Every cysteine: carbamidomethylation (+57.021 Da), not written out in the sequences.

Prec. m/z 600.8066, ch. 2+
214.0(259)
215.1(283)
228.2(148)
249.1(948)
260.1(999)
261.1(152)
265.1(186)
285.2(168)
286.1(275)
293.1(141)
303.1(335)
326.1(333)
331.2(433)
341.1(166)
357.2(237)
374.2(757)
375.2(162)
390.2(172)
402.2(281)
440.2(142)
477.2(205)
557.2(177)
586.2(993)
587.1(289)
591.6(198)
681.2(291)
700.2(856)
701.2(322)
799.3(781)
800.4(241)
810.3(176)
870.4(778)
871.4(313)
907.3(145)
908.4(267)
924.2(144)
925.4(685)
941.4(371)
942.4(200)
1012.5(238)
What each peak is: y3+ = 303.1, y4+ = 374.2, y6+ = 586.2, y7+ = 700.2, y8+ = 799.3, y9+ = 870.4, y10+ = 941.4, y11+ = 1012.5, b3+ = 260.1, b4+ = 331.2, b5+ = 402.2, y2-H2O+ = 228.2, y3-H2O+ = 285.2, y3-NH3+ = 286.1, y4-NH3+ = 357.2, b9-NH3+ = 810.3, p-H2O++ = 591.6, y4+ isotope = 375.2, y6+ isotope = 587.1, y7+ isotope = 701.2, y8+ isotope = 800.4, y9+ isotope = 871.4, y10+ isotope = 942.4
Shortlist:
1) GMAAAVNPDAGVK, 0.99
Theoretical neutral mass: 1199.5969 Da
Share of listed intensity explained: 67%
Bond coverage: 8 of 12
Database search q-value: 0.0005
From protein: Phosphate-binding protein PstS (pstS, P46338)
Protein positions: 122-134
Taxon: Bacillus subtilis
Neutral mass: 1199.599 Da

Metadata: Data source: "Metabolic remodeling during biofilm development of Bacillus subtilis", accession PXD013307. Material from Bacillus subtilis subsp. subtilis NCIB 3610 = ATCC 6051 = DSM 10 was analysed. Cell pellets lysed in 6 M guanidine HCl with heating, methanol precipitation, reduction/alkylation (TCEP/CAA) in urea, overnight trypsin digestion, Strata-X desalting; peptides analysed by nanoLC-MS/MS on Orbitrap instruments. Sample details: strain: NCIB 3610; material: pellicle biofilm cells; time: 32 h. Cleavage enzyme: trypsin. Fragmentation was carried out by HCD. Fragments were measured at unit resolution, so match them within 0.5 m/z.